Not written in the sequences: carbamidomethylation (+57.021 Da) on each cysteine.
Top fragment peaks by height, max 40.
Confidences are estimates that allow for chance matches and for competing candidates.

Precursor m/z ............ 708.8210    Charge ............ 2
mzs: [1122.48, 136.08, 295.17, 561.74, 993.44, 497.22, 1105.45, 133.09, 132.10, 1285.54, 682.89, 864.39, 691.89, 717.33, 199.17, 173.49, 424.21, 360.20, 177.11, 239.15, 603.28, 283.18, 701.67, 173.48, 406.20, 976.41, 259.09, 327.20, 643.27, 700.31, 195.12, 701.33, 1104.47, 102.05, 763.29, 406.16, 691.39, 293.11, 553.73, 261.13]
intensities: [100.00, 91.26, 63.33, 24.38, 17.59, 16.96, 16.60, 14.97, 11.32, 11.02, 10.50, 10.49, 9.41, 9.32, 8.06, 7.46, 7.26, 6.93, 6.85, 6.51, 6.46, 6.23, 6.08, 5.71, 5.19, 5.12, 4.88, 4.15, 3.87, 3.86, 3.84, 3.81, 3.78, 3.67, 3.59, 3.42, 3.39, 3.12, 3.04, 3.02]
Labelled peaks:
- 132.10: y1 +L
- 295.17: y2 +Y
- 424.21: y3 +E
- 700.31: y5 +FE
- 261.13: b2 +M(ox)L
- 360.20: b3 +V
- 603.28: b5 +NE
- 717.33: b6 +N
- 864.39: b7 +F
- 993.44: b8 +E
- 1122.48: b9 +E
- 1285.54: b10 +Y
- 406.20: y3-18
- 976.41: b8-17
- 1104.47: b9-18
- 1105.45: b9-17
- 259.09: int EE
- 293.11: int EY
- 327.20: int LVN
- 406.16: int FEE
- 102.05: imm. E
- 136.08: imm. Y
Best candidate: M(ox)LVNENFEEYL - 0.99
Theoretical neutral mass: 1415.6279 Da
Intensity explained: 73%
Bonds covered: 8 of 10
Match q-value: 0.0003
Source protein: Retinol-binding protein 1 (RBP1, P09455)
Protein's organism: Homo sapiens
Neutral mass: 1415.627 Da
Peptide ends: one end was not made by the enzyme
Order not shown by the fragments: M1-L2, N4-E5

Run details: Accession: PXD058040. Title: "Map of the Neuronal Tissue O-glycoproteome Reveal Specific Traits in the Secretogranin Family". The biological material was derived from Homo sapiens. Peptides were generated by digestion with trypsin. The mass spectrometer used was Orbitrap Fusion, with HCD as the fragmentation method.